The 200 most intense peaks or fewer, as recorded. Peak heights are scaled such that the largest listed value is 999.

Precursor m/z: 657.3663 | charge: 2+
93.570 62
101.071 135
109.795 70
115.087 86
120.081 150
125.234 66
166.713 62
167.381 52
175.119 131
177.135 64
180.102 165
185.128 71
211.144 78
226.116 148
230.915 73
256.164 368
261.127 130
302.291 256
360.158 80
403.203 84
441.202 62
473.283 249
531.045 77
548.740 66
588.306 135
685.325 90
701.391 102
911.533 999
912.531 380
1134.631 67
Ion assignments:
175.119,y1
473.283,y4
588.306,y5
701.391,y6
911.533,y8
256.164,b3
403.203,b4
115.087,a2
185.128,internal AI
211.144,internal PL
261.127,internal IM[Oxidation]
101.071,imm(Q)
912.531,y8 iso1
Best candidate: AAIM[Oxidation]PLLDLGQR
Assignment confidence: confident
Formula: C57H100N16O17S
Theoretical neutral mass: 1312.7173 Da
Precursor error: +0.6 ppm
Cleavages seen: 6 of 11
Observed mass: 1312.718 Da
Stretches of unproven order: A1-I3, P5-L6, L9-Q11

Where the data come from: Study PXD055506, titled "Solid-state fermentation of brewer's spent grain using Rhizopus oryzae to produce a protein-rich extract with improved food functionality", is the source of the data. The study covers Hordeum vulgare and Rhizopus arrhizus. Recorded for this sample: treatment: solid-state fermentation with Rhizopus oryzae; material: brewer's spent grain. Digestion of the proteins employed trypsin. Instrument and fragmentation method: Q Exactive HF, HCD.